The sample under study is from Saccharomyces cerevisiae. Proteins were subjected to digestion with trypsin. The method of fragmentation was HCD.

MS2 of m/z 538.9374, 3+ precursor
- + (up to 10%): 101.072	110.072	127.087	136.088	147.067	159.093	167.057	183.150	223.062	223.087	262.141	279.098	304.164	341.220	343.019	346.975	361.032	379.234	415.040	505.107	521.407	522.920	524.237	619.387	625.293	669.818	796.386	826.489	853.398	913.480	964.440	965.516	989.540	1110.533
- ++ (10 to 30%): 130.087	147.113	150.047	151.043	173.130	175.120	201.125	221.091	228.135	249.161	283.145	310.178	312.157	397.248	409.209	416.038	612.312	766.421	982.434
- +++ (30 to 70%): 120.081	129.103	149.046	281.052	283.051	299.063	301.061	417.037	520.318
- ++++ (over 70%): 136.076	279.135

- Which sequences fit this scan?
  IYDLKEDITDFDK
Estimated probability: 99%

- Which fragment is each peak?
  immonium F = 120.081, y1-18 = 129.103, y1-17 = 130.087, immonium Y = 136.076, y1 = 147.113, a2 = 249.161, y2 = 262.141, y3 = 409.209, y4 = 524.237, y10(2+) = 612.312, y7 = 853.398, y8-18 = 964.440, y8 = 982.434, y9 = 1110.533